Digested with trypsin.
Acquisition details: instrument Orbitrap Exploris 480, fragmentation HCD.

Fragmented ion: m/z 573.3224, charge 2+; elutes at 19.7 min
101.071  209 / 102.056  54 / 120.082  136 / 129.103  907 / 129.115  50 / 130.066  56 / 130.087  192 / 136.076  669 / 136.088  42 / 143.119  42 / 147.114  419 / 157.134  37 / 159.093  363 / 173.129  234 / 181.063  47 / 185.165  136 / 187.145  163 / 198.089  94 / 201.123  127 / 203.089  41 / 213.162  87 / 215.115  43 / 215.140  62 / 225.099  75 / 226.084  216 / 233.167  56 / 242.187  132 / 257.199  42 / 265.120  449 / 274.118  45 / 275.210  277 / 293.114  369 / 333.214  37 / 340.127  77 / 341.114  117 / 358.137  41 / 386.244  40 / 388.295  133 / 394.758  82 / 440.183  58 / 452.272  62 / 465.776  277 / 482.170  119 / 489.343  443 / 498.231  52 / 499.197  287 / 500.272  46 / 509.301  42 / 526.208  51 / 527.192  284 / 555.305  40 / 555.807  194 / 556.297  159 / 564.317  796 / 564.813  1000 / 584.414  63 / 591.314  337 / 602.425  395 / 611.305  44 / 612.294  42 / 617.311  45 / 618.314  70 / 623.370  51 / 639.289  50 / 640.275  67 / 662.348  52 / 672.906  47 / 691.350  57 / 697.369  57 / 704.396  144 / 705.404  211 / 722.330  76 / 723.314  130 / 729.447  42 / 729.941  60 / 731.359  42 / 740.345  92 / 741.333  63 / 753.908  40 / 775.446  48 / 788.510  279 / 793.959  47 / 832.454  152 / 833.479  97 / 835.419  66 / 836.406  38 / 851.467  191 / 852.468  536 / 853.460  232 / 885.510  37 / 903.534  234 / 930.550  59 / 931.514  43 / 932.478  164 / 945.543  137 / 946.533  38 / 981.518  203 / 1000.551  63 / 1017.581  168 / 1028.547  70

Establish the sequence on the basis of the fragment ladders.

With m/z 573.3224 and charge 2+, the precursor has a neutral mass of 1144.630 Da.

y ions: C-terminus first, starting mass water plus a proton (19.018):
y1 147.114: +128.096 = K
y2 275.210: +128.096 = K
y3 388.295: +113.085 = L/I
y4 489.343: +101.048 = T
y5 602.425: +113.082 = L/I
y6 788.510: +186.085 = W
y7 903.534: +115.024 = D
y8 1017.581: +114.047 = N
From the final y ion to the full peptide (MH+): 128.06 = Q

The sequence assigned to this spectrum is QNDWLTLKK, and its computed mass is 1144.624 Da. The mass differences alone cannot distinguish L from I.

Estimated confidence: very strong
What each peak is:
* 101.071 = a1
* 129.103 = y1-H2O
* 130.087 = y1-NH3
* 147.114 = y1
* 159.093 = imm. W
* 187.145 = internal LT-CO
* 215.115 = a2
* 215.140 = internal LT
* 225.099 = b2-H2O
* 226.084 = b2-NH3
* 242.187 = internal LK
* 257.199 = y2-H2O
* 275.210 = y2
* 340.127 = b3-H2O
* 341.114 = b3-NH3
* 358.137 = b3
* 386.244 = y6-NH3^2+
* 388.295 = y3
* 394.758 = y6^2+
* 452.272 = y7^2+
* 489.343 = y4
* 500.272 = b8^2+
* 526.208 = b4-H2O
* 527.192 = b4-NH3
* 564.317 = precursor-H2O^2+
* 564.813 = precursor-NH3^2+
* 584.414 = y5-H2O
* 602.425 = y5
* 639.289 = b5-H2O
* 640.275 = b5-NH3
* 740.345 = b6-H2O
* 741.333 = b6-NH3
* 788.510 = y6
* 903.534 = y7
* 981.518 = b8-H2O
* 1000.551 = y8-NH3
* 1017.581 = y8
Further peaks fit a co-eluting peptide: YEFIGNSSVK, charge 2, m/z 572.29; its peaks: b2 293.114, y3 333.214, b3 440.183, y6 591.314, y7 704.396, y8 851.467